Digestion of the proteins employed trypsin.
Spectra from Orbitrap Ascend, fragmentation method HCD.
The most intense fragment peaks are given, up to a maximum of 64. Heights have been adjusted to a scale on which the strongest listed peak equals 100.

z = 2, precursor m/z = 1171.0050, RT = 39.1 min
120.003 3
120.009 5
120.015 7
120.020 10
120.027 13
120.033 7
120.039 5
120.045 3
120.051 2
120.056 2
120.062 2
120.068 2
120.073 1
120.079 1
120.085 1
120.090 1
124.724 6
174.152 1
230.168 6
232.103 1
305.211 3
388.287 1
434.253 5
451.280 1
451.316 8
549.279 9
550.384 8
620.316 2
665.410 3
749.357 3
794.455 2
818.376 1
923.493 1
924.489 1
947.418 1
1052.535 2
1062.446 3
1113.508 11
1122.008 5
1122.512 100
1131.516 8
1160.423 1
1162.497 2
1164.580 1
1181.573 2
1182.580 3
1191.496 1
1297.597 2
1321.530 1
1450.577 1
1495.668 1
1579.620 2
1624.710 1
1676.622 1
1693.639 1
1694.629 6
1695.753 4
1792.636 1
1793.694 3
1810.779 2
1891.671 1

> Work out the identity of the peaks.
451.316 (y1) | 550.384 (y2) | 665.410 (y3) | 794.455 (y4) | 923.493 (y5) | 1052.535 (y6) | 1181.573 (y7) | 434.253 (b1) | 549.279 (b2) | 620.316 (b3) | 749.357 (b4) | 1160.423 (b7) | 818.376 (b5-98) | 947.418 (b6-98) | 1062.446 (b7-98) | 1191.496 (b8-98) | 1693.639 (b12-98) | 1122.008 (p-98^2+) | 305.211 (tag ion) | 1182.580 (y7 isotope)

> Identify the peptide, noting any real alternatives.
(+304.21)-EDAES(+79.97)EDEEEEDVK(+304.21)
Est. probability: 99%

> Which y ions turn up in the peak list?
y1, y2, y3, y4, y5, y6 and y7.

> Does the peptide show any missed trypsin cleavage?
Zero.

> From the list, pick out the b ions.
b1, b2, b3, b4 and b7.

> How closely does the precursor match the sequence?
The error is -3.1 ppm, given a calculated m/z of 1171.0086.